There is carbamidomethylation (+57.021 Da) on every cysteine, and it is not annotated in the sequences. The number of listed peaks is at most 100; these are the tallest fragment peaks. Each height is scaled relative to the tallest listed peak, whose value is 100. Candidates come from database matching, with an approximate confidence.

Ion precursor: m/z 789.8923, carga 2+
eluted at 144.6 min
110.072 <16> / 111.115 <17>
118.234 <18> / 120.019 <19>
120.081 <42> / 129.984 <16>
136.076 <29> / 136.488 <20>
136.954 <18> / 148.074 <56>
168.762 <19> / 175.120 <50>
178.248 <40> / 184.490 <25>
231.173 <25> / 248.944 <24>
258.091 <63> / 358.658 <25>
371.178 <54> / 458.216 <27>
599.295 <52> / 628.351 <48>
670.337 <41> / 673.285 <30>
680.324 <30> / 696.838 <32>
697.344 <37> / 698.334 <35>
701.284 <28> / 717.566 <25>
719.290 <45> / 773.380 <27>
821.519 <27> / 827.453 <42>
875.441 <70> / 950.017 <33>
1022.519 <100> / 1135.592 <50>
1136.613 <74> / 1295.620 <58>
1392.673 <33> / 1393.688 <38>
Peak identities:
  175.120 y1 +R
  599.295 y4 +FYN
  875.441 y6 +YI
  1022.519 y7 +F
  1135.592 y8 +L
  1295.620 y9 +C
  1392.673 y10 +P
  696.838 y10^2
  120.081 immonium F
  136.076 immonium Y
  697.344 y10^2 iso1
  1393.688 y10 iso1
Best match: VSPCLFYIFYNR
Confidence: 0.99
PTMs: only the fixed ones
Matched intensity: 38%
Bond coverage: 7 of 11
From protein: T20D4.11-like domain-containing protein (CELE_T13F3.6, O18089)
Position in protein: 80-91
Taxon: Caenorhabditis elegans
Measured neutral mass: 1577.770 Da
Order not shown by the fragments: V1-S2, Y7-I8, F9-N11

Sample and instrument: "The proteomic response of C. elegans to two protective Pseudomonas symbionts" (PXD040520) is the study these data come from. Source organism: Caenorhabditis elegans. Experimental condition: material: whole body; genotype: wild type; treatment: Escherichia coli OP50 (control); time: 12 h post L4 (young adult); medium: peptone-free medium plates. Peptides were produced with trypsin as the protease. Which instrument and fragmentation? Orbitrap Fusion Lumos and HCD.